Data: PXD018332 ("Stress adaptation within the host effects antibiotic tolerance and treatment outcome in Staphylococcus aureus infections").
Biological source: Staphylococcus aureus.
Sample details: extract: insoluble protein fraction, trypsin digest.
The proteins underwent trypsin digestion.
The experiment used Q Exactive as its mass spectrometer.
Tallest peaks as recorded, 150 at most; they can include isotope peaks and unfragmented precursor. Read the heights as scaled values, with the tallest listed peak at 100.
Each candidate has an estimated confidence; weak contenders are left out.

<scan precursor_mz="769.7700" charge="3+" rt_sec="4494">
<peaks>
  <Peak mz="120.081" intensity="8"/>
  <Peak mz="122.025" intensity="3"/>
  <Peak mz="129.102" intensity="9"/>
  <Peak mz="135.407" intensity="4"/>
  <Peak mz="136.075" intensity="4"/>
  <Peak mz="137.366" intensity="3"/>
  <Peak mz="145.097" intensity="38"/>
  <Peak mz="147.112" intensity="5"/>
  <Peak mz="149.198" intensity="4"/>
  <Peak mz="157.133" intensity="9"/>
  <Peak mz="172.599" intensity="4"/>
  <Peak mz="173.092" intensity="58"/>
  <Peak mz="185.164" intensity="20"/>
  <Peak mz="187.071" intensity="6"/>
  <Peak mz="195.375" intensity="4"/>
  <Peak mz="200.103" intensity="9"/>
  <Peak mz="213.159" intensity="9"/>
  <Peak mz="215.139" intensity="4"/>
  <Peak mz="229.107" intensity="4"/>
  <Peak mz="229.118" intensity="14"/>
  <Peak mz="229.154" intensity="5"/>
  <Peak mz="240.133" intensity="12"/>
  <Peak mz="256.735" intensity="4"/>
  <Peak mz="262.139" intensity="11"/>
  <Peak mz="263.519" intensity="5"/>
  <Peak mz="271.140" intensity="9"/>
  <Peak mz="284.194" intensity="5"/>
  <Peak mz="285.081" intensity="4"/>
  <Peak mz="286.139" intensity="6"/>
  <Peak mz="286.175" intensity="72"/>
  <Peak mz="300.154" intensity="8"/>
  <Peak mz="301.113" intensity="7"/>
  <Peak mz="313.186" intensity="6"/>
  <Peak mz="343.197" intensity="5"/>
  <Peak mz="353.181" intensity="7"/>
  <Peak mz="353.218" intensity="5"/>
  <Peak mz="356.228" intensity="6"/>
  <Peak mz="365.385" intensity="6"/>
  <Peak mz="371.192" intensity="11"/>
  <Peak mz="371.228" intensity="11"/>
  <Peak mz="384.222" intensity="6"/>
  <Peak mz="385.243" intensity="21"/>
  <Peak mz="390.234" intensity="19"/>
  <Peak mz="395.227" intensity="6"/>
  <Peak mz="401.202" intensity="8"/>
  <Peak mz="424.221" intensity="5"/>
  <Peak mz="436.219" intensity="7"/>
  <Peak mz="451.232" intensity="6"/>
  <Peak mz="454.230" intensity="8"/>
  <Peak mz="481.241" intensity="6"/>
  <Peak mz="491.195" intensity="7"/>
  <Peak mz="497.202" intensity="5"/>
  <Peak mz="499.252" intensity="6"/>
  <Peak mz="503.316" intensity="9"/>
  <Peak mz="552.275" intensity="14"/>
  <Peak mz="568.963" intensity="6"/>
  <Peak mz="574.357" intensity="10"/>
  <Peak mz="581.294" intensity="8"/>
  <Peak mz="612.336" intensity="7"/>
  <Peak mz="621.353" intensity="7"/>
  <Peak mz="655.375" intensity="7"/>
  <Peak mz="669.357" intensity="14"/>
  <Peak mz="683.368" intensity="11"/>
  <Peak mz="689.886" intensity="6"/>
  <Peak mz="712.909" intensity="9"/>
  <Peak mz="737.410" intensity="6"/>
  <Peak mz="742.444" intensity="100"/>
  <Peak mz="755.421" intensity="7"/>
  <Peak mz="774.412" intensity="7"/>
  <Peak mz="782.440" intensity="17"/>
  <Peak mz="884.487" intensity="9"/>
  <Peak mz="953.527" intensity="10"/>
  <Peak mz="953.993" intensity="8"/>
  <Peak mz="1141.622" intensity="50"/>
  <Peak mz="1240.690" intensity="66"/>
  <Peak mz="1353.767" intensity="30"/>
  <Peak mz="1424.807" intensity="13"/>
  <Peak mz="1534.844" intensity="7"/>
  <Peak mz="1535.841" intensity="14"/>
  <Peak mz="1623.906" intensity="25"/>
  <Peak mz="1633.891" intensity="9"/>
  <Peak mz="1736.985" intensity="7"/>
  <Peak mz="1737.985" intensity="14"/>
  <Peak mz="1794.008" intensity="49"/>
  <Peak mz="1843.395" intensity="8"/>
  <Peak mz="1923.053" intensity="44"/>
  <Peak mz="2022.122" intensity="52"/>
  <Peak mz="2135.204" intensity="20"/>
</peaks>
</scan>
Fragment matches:
y1: 147.11
y2: 262.14
y3: 390.23
y4: 503.32
y5: 574.36
y7: 742.44
y11: 1141.62
y12: 1240.69
y13: 1353.77
y14: 1424.81
y14^2+: 712.91
y16: 1623.91
y17: 1736.99
y18: 1794.01
y19: 1923.05
y20: 2022.12
y21: 2135.20
b2: 173.09
b3: 286.18
b4: 385.24
b8: 755.42
y1-18: 129.10
y12-17^2+: 612.34
y15-18: 1534.84
y15-17: 1535.84
b8-18: 737.41
a2: 145.10
int. IV-28: 185.16
int. EG: 187.07
int. AQ: 200.10
int. IV: 213.16
int. VE: 229.12
int. PAA: 240.13
int. AQA: 271.14
int. AIV: 284.19
int. VEG: 286.14
int. EGL: 300.15
int. EGN: 301.11
int. LAQ: 313.19
int. PAAI: 353.22
int. EGLA: 371.19
int. LAQA: 384.22
Leading candidate: TAIVEGLAQAIVEGNVPAAIKDK [99%]
Molecular formula: C102H175N27O33
Calculated monoisotopic mass: 2306.2846 Da
Intensity explained: 74%
Cleavages seen: 17 of 22
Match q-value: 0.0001
Protein match: ATP-dependent Clp protease ATP-binding subunit ClpL (clpL, Q99R88)
Location: 133-155
Organism: Staphylococcus aureus
Order taken from the database: T1-A2, E13-V16, P17-A18